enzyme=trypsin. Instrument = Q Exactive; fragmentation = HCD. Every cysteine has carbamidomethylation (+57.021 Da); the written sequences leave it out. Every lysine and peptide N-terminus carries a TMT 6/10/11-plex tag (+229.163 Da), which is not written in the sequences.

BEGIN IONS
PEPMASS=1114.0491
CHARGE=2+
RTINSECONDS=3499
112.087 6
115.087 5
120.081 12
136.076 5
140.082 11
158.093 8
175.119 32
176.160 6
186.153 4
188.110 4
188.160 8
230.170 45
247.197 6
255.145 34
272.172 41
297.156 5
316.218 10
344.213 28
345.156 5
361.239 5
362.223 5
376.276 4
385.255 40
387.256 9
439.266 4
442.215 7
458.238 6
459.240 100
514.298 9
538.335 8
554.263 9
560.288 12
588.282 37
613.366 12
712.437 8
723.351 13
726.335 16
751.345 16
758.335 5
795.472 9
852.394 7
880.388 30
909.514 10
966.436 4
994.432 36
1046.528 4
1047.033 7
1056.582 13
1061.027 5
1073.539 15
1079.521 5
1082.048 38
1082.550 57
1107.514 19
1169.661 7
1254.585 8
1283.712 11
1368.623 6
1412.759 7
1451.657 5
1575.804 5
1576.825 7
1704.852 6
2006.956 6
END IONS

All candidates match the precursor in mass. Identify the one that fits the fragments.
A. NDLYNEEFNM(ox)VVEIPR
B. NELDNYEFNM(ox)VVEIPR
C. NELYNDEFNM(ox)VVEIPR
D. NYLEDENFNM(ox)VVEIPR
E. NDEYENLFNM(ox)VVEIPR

Select E (NDEYENLFNM(ox)VVEIPR).

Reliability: 99%
Peak assignments:
175.119 → y1+
272.172 → y2+
385.255 → y3+
514.298 → y4+
613.366 → y5+
712.437 → y6+
344.213 → b1+
459.240 → b2+
588.282 → b3+
751.345 → b4+
880.388 → b5+
994.432 → b6+
1107.514 → b7+
1254.585 → b8+
1368.623 → b9+
158.093 → y1-NH3+
255.145 → y2-NH3+
795.472 → y7-CH4SO+
909.514 → y8-CH4SO+
1056.582 → y9-CH4SO+
1169.661 → y10-CH4SO+
1283.712 → y11-CH4SO+
1412.759 → y12-CH4SO+
1704.852 → y14-CH4SO+
442.215 → b2-NH3+
1451.657 → b10-CH4SO+
316.218 → a1+
560.288 → a3+
723.351 → a4+
852.394 → a5+
966.436 → a6+
1079.521 → a7+
1082.048 → precursor-CH4SO++
112.087 → imm(R-NH3)
120.081 → imm(F)
136.076 → imm(Y)
230.170 → whole tag
1082.550 → precursor-CH4SO++ 13C